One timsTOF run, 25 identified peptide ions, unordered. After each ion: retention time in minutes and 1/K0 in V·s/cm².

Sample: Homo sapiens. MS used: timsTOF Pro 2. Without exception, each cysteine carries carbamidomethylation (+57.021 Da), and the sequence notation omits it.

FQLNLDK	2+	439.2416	56.3	0.816
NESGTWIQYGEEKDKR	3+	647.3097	40.5	0.913
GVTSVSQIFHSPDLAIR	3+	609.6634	77.1	0.898
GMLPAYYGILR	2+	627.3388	79.6	0.958
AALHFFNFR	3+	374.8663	67.0	0.766
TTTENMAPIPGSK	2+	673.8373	44.8	0.973
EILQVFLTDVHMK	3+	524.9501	85.9	0.855
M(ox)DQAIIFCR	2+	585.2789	55.9	0.932
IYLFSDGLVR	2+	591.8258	78.8	0.943
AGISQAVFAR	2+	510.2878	52.9	0.870
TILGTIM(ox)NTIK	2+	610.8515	73.7	0.946
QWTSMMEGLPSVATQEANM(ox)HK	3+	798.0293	74.5	1.112
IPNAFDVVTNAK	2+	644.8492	67.8	0.980
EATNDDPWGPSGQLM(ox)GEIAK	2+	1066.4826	66.8	1.194
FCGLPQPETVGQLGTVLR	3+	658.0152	85.4	0.912
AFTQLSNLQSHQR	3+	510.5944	44.6	0.818
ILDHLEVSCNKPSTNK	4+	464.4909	40.9	0.849
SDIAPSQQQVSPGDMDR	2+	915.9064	48.6	1.104
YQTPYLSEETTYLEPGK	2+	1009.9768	72.4	1.192
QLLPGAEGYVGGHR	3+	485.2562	52.2	0.867
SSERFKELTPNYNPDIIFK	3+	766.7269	83.8	0.909
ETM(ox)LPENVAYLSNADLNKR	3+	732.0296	65.6	0.998
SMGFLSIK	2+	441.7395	65.3	0.813
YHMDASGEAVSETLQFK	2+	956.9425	63.6	1.187
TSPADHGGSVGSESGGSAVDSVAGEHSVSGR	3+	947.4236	41.3	1.151